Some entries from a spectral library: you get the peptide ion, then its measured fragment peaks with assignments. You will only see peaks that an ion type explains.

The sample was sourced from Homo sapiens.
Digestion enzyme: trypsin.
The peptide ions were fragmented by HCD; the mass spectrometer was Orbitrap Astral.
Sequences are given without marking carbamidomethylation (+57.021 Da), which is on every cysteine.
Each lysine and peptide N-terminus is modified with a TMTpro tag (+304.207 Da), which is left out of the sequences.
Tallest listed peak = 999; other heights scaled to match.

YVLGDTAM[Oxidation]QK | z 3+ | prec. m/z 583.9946
173.055:83[internal-GD] 286.138:90[internal-LGD] 305.215:346[intact tag] 355.195:116[y3-NH3++] 451.318:999[y1] 468.276:410[b1] 562.353:264[y2-NH3] 567.347:871[b2] 579.374:229[y2] 662.412:245[b3-H2O]
680.429:711[b3] 737.459:187[b4] 797.452:73[y4] 852.479:710[b5] 925.535:207[a6] 935.516:242[b6-H2O] 953.527:150[b6]
Reliability: very high

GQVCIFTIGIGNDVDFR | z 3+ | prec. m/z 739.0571
120.080:615[immonium F] 143.118:60[internal-IG-CO] 158.092:88[y1-NH3] 171.112:90[internal-IG] 175.118:152[y1] 230.077:80[internal-ND] 231.112:123[internal-FT-H2O] 249.123:90[internal-FT] 287.099:54[internal-GND] 305.159:87[y2-NH3]
305.213:64[intact tag] 322.187:999[y2] 437.214:55[y3] 490.294:598[b2] 536.279:110[y4] 561.364:68[a3] 589.364:597[b3] 721.397:116[a4] 733.385:55[precursor-NH3+++] 749.392:666[b4]
765.355:53[y6] 822.373:437[y7] 834.480:103[a5] 862.477:289[b5] 935.457:121[y8] 992.478:374[y9] 1009.540:95[b6] 1092.583:142[b7-H2O] 1105.564:64[y10] 1110.591:46[b7]
1206.609:69[y11] 1353.681:71[y12]
Reliability: very high

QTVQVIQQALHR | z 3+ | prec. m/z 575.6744
110.072:999[immonium H] 175.119:569[y1] 305.214:578[intact tag] 312.177:429[y2] 534.318:796[b2] 624.357:926[y5] 633.386:727[b3] 637.865:426[y11-H2O++] 752.417:408[y6] 761.444:814[b4]
865.495:725[y7] 964.568:350[y8] 973.601:581[b6]
Reliability: very high

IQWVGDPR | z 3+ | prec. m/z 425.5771
159.091:236[immonium W] 175.118:102[y1] 255.143:44[y2-NH3] 272.171:999[y2] 305.214:260[intact tag] 390.303:29[a1] 418.298:207[b1] 444.220:34[y4] 518.366:40[a2] 543.287:38[y5]
546.357:306[b2] 729.365:48[y6] 732.432:77[b3]
Reliability: very high

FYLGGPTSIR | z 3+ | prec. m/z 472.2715
136.075:507[immonium Y] 158.092:51[y1-NH3] 175.119:165[y1] 212.101:63[internal-GGP] 228.133:50[internal-LGG] 229.638:60[y4-H2O++] 286.139:58[internal-PTS] 287.170:143[y5++] 305.215:128[intact tag] 313.150:66[internal-GGPT]
335.185:60[y7-H2O++] 344.192:57[y7++] 358.208:74[y3-NH3] 375.232:150[y3] 424.287:259[a1] 452.283:931[b1] 458.271:98[y4-H2O] 476.282:200[y4] 573.335:268[y5] 587.351:170[a2]
615.345:999[b2] 630.353:145[y6] 669.364:59[y7-H2O] 670.353:70[y7-NH3] 687.377:884[y7] 728.433:98[b3] 785.450:145[b4] 842.466:194[b5]
Reliability: very high